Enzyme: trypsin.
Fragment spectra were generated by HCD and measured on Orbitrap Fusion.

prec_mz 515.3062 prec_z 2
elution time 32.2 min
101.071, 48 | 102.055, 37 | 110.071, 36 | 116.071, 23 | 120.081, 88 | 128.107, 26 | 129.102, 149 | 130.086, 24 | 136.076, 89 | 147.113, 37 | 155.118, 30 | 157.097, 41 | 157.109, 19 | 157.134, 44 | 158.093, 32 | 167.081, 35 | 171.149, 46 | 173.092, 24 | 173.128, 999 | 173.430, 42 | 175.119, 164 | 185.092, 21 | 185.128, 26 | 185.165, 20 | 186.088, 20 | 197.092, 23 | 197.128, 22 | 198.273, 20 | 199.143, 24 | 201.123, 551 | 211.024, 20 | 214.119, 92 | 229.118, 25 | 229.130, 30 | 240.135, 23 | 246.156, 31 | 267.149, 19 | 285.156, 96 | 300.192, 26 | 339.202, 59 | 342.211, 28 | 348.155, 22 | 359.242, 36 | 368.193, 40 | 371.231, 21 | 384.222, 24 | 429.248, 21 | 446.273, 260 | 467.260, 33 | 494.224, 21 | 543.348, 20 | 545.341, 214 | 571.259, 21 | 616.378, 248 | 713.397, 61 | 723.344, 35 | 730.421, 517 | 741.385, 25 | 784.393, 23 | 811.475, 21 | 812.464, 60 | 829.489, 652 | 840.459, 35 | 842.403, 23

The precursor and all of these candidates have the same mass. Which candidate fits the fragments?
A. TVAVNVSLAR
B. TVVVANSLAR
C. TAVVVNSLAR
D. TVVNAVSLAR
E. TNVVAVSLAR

D

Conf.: secure
Peaks accounted for:
157.109,y1-H2O
157.134,int(LA-CO)
158.093,y1-NH3
171.149,int(VV-CO)
173.128,a2
175.119,y1
185.128,int(LA)
186.088,int(NA)
199.143,int(VV)
201.123,b2
214.119,int(VN)
229.130,y2-NH3
246.156,y2
285.156,int(VNA)
300.192,b3
342.211,y3-NH3
359.242,y3
371.231,int(AVSL)
384.222,int(VVNA)
429.248,y4-NH3
446.273,y4
467.260,b5-H2O
545.341,y5
616.378,y6
713.397,y7-NH3
730.421,y7
811.475,y8-H2O
812.464,y8-NH3
829.489,y8